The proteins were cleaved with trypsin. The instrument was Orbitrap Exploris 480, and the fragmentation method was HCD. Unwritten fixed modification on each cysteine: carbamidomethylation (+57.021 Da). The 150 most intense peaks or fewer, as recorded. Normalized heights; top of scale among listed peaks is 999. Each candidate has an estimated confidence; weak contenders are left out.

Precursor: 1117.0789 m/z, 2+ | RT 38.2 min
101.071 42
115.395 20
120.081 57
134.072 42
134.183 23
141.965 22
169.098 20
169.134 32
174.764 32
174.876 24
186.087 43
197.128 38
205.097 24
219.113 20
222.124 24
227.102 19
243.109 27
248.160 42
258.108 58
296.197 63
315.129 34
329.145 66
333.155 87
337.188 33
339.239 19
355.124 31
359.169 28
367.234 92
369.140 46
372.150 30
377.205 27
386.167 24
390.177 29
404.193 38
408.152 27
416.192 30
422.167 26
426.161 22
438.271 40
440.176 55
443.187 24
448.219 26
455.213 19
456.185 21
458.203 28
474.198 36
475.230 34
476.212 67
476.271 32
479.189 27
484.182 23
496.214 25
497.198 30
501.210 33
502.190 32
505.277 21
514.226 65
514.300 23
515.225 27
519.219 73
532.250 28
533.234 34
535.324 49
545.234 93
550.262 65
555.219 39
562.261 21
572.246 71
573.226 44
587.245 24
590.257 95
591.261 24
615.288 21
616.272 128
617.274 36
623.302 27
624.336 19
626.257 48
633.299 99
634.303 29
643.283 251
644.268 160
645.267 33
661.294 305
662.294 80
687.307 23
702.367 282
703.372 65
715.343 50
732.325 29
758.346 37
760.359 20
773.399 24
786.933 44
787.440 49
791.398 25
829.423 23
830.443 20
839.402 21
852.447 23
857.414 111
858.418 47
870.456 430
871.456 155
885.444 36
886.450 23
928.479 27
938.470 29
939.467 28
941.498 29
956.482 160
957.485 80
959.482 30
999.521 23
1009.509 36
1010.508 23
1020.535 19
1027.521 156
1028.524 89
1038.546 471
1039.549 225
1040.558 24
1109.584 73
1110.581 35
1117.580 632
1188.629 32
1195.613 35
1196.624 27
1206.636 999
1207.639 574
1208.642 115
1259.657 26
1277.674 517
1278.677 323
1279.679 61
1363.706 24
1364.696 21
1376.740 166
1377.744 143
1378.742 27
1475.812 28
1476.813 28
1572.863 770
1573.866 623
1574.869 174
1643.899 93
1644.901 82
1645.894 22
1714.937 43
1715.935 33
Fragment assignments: 248.160 y2, 377.205 y3, 476.271 y4, 702.367 y6, 773.399 y7, 870.456 y8, 941.498 y9, 1038.546 y10, 1109.584 y11, 1206.636 y12, 1277.674 y13, 1376.740 y14, 1475.812 y15, 1572.863 y16, 786.933 y16 2+, 1643.899 y17, 1714.937 y18, 205.097 b2, 333.155 b3, 390.177 b4, 519.219 b5, 590.257 b6, 661.294 b7, 758.346 b8, 857.414 b9, 956.482 b10, 1027.521 b11, 1195.613 b13, 1363.706 b15, 852.447 y8-H2O, 1020.535 y10-H2O, 1188.629 y12-H2O, 1259.657 y13-H2O, 501.210 b5-H2O, 502.190 b5-NH3, 572.246 b6-H2O, 573.226 b6-NH3, 643.283 b7-H2O, 644.268 b7-NH3, 839.402 b9-H2O, 938.470 b10-H2O, 1009.509 b11-H2O, 562.261 a6, 633.299 a7, 829.423 a9, 999.521 a11, 169.098 AP internal, 169.134 PV-CO internal, 186.087 GQ internal, 197.128 PV internal, 227.102 PE internal, 243.109 GQG internal, 258.108 GEA internal, 296.197 PVV internal, 315.129 QGE internal, 329.145 GEAA internal, 337.188 APAP internal, 367.234 APVV internal, 372.150 GQGE internal, 386.167 QGEA internal, 455.213 PEVQ[+0.9840] internal, 505.277 PAPAPA internal, 535.324 PVVAPA internal, 623.302 PAPEVQ[+0.9840] internal, 101.071 immonium Q, 120.081 immonium F, 591.261 b6 13C, 634.303 a7 13C, 645.267 b7-NH3 13C, 662.294 b7 13C, 703.372 y6 13C, 787.440 y16 2+ 13C, 858.418 b9 13C, 871.456 y8 13C, 939.467 b10-H2O 13C, 957.485 b10 13C, 1010.508 b11-H2O 13C, 1028.524 b11 13C, 1039.549 y10 13C, 1040.558 y10 13C2, 1110.581 y11 13C, 1196.624 b13 13C, 1207.639 y12 13C, 1208.642 y12 13C2, 1278.677 y13 13C, 1279.679 y13 13C2, 1377.744 y14 13C, 1378.742 y14 13C2, 1476.813 y15 13C, 1573.866 y16 13C, 1574.869 y16 13C2, 1644.901 y17 13C, 1645.894 y17 13C2, 1715.935 y18 13C
Proposed peptides:
- FGQGEAAPVVAPAPAPAPEVQ[+0.9840]TK (99%)
Molecular formula: C101H157N25O32 | Precursor mass error: +0.3 ppm | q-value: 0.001